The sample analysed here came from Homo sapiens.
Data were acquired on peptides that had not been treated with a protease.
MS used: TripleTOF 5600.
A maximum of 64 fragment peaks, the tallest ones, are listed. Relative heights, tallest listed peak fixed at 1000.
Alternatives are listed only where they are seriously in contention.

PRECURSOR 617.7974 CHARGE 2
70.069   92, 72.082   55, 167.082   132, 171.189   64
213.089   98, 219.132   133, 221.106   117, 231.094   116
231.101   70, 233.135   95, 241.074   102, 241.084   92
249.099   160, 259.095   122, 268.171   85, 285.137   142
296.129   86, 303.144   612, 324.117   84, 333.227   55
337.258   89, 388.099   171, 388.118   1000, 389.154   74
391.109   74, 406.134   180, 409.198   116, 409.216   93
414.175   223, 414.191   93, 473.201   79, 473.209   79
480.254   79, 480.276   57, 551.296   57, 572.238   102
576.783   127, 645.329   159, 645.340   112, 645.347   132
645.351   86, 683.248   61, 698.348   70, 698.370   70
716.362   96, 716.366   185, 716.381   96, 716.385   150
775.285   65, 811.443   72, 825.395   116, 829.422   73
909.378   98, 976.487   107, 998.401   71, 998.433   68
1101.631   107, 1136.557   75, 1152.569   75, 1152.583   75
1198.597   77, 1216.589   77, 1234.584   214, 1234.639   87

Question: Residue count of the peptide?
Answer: 10 residues.

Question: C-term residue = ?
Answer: F (phenylalanine).

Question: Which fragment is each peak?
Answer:
* 231.101 = a2
* 241.084 = b2-H2O
* 259.095 = b2
* 285.137 = y2-H2O
* 303.144 = y2
* 388.118 = b3-H2O
* 406.134 = b3
* 414.175 = y3-NH3
* 480.254 = internal-TLQH
* 572.238 = b5-H2O
* 645.340 = y5
* 698.370 = y6-H2O
* 716.366 = y6
* 811.443 = y7-H2O
* 976.487 = y8
* 1234.584 = prec

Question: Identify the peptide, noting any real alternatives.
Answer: EEM(+15.99)IATLQHF
Estimated confidence: firm
Other contenders: none

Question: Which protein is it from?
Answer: FAST kinase domain-containing protein 1, mitochondrial (FASTKD1, Q53R41), residues 518 to 527.